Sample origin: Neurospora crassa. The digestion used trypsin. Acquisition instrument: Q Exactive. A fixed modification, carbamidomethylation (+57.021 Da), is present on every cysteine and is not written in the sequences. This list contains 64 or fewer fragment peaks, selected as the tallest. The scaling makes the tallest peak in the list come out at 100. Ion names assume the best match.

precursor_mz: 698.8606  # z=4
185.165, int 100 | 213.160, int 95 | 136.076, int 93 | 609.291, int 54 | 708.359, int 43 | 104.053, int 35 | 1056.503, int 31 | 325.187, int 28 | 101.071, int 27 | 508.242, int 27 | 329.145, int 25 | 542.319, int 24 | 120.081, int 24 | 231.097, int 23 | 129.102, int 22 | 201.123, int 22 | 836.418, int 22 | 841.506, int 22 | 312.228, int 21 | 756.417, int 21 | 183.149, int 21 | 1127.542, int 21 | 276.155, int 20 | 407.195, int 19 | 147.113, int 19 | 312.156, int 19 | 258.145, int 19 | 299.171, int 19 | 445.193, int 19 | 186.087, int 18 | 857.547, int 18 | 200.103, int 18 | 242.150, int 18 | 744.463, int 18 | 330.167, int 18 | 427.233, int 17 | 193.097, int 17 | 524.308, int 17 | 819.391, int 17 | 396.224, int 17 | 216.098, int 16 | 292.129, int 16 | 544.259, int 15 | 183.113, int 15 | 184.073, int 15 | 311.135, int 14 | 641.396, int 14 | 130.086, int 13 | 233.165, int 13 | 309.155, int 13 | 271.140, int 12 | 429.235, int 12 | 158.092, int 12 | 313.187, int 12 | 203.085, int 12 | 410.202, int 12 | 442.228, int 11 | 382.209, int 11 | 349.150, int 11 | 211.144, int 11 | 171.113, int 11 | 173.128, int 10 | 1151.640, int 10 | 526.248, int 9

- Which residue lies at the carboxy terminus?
  Lysine, written K.

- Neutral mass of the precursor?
  Applying (m/z − 1.00728) × 4 yields 2791.413 Da.

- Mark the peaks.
  185.17 a2 | 213.16 b2 | 136.08 immonium Y | 609.29 y5 | 708.36 y6 | 104.05 immonium M | 1056.50 y9 | 325.19 int. PIN | 101.07 immonium Q | 508.24 y4 | 542.32 b5 | 231.10 int. TE | 129.10 y1-H2O | 201.12 int. VT | 836.42 y7 | 312.23 b3 | 756.42 b7 | 183.15 int. PI-CO | 1127.54 y10 | 276.16 y2 | 407.20 y3 | 147.11 y1 | 312.16 int. VDP | 258.15 y2-H2O | 299.17 int. INA | 445.19 int. TEVD | 186.09 int. NA | 200.10 int. QA | 242.15 int. LQ | 330.17 int. VTE | 427.23 int. NALQ | 524.31 b5-H2O | 819.39 y7-NH3 | 396.22 int. PINA | 292.13 int. YQ | 183.11 int. VT-H2O | 130.09 y1-NH3 | 271.14 int. QAA | 429.24 int. VTEV | 158.09 int. NA-CO | 313.19 int. ALQ | 203.09 int. AM | 410.20 y7-NH3(2+) | 349.15 int. GYQ | 211.14 int. PI | 173.13 int. VT-CO | 1151.64 b11

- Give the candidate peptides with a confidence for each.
  VIVTEVDPINALQAAMAGYQVTTMEK [very high, 99%]